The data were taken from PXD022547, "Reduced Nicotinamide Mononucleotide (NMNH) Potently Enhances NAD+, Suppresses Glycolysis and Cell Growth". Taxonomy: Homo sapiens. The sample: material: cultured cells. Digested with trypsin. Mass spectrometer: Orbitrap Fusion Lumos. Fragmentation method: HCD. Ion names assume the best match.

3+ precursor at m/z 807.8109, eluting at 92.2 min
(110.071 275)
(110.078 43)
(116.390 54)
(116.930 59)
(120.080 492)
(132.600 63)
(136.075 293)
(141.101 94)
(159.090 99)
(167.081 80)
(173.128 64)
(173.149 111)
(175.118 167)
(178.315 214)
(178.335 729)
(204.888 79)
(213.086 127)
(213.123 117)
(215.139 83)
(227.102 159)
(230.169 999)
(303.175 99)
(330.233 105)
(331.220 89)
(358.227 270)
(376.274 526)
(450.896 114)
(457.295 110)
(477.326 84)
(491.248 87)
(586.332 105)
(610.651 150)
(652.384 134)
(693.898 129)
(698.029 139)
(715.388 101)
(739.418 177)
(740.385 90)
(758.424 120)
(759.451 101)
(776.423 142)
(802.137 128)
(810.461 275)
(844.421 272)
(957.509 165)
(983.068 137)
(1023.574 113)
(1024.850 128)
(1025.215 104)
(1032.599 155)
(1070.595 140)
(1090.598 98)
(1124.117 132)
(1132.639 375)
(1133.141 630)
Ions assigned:
m/z 120.080: immonium F
m/z 230.169: whole tag
m/z 330.233: a1
m/z 358.227: b1
m/z 376.274: y1
m/z 457.295: b2
m/z 586.332: b3
m/z 652.384: y3
m/z 715.388: b4
m/z 739.418: y4
m/z 802.137: precursor-17^3
m/z 810.461: y5
m/z 844.421: b5
m/z 957.509: b6
m/z 983.068: y13^2
m/z 1023.574: b14^2
m/z 1032.599: y14^2
m/z 1070.595: b7
Suggested sequence: [TMT6plex]-QVEEEILALK[TMT6plex]ASFEK[TMT6plex], almost certain
Molecular formula: C102[13C]12H188N21[15N]3O32; Theoretical neutral mass: 2420.4135 Da; Precursor mass error: -1.1 ppm; Bonds covered: 11 of 14; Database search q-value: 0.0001; Source protein: Plectin (PLEC, Q15149); Taxon: Homo sapiens; Neutral mass: 2420.411 Da